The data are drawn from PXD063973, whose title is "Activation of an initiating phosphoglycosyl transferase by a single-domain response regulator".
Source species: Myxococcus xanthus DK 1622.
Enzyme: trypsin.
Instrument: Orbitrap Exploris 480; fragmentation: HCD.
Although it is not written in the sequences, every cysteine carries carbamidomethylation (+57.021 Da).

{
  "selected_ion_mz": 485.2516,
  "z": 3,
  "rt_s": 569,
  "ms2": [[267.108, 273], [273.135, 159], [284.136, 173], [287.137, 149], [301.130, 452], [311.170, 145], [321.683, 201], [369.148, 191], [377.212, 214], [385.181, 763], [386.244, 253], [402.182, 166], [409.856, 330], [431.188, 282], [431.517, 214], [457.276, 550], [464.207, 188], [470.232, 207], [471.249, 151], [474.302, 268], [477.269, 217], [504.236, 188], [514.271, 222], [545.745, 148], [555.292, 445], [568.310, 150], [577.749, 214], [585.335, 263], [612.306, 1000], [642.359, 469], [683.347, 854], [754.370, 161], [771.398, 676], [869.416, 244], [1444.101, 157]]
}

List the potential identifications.
KASVAQGEAGGITQH, very strong

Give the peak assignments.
[(267.108, "y2-NH3"), (284.136, "y2"), (321.683, "b7++"), (385.181, "y3"), (386.244, "b4"), (457.276, "b5"), (470.232, "b11-NH3++"), (555.292, "y5"), (568.310, "b6-NH3"), (585.335, "b6"), (612.306, "y6"), (642.359, "b7"), (683.347, "y7"), (754.370, "b8-NH3"), (771.398, "b8"), (869.416, "y9")]

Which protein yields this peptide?
Translation initiation factor IF-2 (infB, Q1DAM6), residues 594 to 608.

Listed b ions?
b4, b5, b6, b7 and b8.

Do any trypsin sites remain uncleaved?
Yes: after K1 (1 in all).

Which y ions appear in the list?
y2, y3, y5, y6, y7 and y9.